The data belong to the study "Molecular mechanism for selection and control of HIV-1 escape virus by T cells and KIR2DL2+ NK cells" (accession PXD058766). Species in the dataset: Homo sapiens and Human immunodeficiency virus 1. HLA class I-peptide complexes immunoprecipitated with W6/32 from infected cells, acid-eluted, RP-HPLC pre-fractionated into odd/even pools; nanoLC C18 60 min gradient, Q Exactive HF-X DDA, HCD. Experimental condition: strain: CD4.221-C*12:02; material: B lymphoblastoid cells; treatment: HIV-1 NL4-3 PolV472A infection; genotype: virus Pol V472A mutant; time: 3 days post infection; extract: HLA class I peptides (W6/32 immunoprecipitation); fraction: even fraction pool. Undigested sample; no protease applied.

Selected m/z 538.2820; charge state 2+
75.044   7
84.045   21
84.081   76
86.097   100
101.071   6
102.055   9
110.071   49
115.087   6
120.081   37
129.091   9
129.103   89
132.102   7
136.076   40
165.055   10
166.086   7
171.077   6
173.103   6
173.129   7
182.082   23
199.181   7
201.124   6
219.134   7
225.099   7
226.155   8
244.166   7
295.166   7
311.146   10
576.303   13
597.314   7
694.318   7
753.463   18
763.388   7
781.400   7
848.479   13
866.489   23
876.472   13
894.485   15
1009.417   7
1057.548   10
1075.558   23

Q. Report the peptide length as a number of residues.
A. 9 residues long.

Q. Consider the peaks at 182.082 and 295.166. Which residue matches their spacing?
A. A difference of 113.084 is observed; it matches leucine or isoleucine (L/I), residue mass 113.084.

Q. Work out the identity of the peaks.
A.
ion	m/z
y1	182.082
y2	295.166
y5	576.303
b2	225.099
b5	597.314
b7	781.400
b8	894.485
b7-H2O	763.388
b8-H2O	876.472
a8	866.489
p	1075.558
int(SL-CO)	173.129
int(SL)	201.124
immonium K-NH3	84.081
immonium L/I	86.097
immonium H	110.071
immonium F	120.081
immonium Y	136.076

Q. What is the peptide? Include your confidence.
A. HSKFPPSLY, probability 99%

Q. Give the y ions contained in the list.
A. y1, y2 and y5.